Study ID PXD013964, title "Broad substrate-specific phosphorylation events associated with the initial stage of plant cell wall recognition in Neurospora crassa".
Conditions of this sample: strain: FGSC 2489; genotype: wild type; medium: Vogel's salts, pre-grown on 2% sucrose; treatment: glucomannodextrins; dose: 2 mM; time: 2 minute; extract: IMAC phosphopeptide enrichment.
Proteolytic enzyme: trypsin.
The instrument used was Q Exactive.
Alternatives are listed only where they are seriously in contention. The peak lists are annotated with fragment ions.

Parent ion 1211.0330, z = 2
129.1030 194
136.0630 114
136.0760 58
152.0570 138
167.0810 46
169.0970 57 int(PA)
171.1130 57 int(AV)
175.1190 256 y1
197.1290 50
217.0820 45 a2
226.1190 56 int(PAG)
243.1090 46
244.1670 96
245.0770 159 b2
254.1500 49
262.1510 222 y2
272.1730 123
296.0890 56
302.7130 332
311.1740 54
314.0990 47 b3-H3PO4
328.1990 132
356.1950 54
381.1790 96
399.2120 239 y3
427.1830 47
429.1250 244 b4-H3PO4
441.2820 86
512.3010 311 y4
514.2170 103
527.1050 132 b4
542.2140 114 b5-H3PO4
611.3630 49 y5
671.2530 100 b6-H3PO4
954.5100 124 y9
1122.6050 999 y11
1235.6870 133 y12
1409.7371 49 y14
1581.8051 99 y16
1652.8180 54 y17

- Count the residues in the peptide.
  The peptide is 23 residues long.

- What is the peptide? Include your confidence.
  - DES(ph)DIEAGDSSLPAGSQAVIHSR (prob. 0.99)

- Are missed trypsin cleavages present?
  Zero missed sites.

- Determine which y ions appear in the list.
  y1, y2, y3, y4, y5, y9, y11, y12, y14, y16 and y17.

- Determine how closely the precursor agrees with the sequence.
  That is an error of +0.9 ppm, since the calculated m/z is 1211.0319.

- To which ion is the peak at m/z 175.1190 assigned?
  The peak at m/z 175.1190 is the ion y1, which here means the last residue (R), charge 1+.